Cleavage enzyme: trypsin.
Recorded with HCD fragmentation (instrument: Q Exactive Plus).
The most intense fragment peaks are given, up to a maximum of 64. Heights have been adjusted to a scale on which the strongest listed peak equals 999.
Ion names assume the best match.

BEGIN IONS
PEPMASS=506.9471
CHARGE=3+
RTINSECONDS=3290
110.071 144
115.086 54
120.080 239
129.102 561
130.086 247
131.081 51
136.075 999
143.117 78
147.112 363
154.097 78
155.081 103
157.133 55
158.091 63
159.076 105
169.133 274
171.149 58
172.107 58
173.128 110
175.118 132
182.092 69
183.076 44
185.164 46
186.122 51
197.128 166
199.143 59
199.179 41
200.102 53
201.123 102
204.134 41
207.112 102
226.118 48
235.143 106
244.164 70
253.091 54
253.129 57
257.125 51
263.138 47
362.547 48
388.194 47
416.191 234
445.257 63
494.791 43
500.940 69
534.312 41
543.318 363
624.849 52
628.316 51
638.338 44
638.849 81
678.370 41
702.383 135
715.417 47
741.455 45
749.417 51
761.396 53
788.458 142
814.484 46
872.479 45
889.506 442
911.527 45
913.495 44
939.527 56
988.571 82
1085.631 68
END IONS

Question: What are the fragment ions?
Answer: 147.112: y1, 788.458: y7, 889.506: y8, 445.257: y8++, 988.571: y9, 494.791: y9++, 1085.631: y10, 543.318: y10++, 624.849: y11++, 200.102: b2, 129.102: y1-H2O, 130.086: y1-NH3, 872.479: y8-NH3, 534.312: y10-H2O++, 182.092: b2-H2O, 183.076: b2-NH3, 253.129: b3-H2O, 416.191: b4-H2O, 628.316: b12-H2O++, 172.107: a2, 500.940: parent-H2O+++, 169.133: internal-PV-CO, 173.128: internal-VT-CO, 197.128: internal-PV, 201.123: internal-VT, 136.075: Y immonium

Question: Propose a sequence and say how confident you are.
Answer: QAAYPVTSLRQ[Deamidated]GVK, fairly confident, 90%